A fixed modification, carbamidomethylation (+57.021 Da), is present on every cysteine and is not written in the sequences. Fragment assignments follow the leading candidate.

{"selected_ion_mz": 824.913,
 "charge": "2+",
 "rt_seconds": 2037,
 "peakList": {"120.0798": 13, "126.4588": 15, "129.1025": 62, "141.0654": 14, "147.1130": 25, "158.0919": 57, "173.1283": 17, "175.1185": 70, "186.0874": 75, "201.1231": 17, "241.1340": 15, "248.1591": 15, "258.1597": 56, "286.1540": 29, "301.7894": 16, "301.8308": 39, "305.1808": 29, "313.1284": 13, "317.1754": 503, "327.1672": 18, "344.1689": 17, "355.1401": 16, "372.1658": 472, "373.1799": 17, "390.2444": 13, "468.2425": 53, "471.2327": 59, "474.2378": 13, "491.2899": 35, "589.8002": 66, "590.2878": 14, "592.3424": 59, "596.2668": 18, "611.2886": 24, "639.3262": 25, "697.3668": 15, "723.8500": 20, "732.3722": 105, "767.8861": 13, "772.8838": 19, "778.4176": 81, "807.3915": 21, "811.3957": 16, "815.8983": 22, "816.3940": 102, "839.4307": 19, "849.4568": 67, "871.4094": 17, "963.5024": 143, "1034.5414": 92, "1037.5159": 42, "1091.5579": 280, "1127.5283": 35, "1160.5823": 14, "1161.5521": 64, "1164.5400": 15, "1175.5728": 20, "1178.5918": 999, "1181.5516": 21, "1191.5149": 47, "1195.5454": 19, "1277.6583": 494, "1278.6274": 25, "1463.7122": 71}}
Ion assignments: 175.1185 y1+ | 390.2444 y3+ | 491.2899 y4+ | 592.3424 y5+ | 778.4176 y6+ | 849.4568 y7+ | 963.5024 y8+ | 1034.5414 y9+ | 1091.5579 y10+ | 1178.5918 y11+ | 589.8002 y11++ | 1277.6583 y12+ | 639.3262 y12++ | 1463.7122 y13+ | 732.3722 y13++ | 767.8861 y14++ | 186.0874 b2+ | 372.1658 b3+ | 471.2327 b4+ | 871.4094 b9+ | 1160.5823 y11-H2O+ | 1161.5521 y11-NH3+ | 723.8500 y13-NH3++ | 355.1401 b3-NH3+ | 158.0919 a2+ | 344.1689 a3+ | 815.8983 precursor-H2O++ | 816.3940 precursor-NH3++ | 258.1597 int. WV-CO | 286.1540 int. WV
Proposed peptide: NAWVSGANAWTTSKR
How sure: almost certain
Elemental formula: C72H109N23O22 | Monoisotopic mass: 1647.8118 Da | Matched intensity: 74% | Bonds covered: 13 of 14 | Observed mass: 1647.811 Da | Order not fixed by the main ion series: S13-K14

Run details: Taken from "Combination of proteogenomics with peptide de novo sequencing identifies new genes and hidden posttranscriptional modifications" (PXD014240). In terms of species, the sample is from Sordaria macrospora. Experimental condition: strain: R19027 (wild type); genotype: wild type; genome: PRJNA391581; material: mycelium; time: 7 days; medium: BMM liquid medium; method: trypsin digestion, pH 8. The proteins had been digested by trypsin.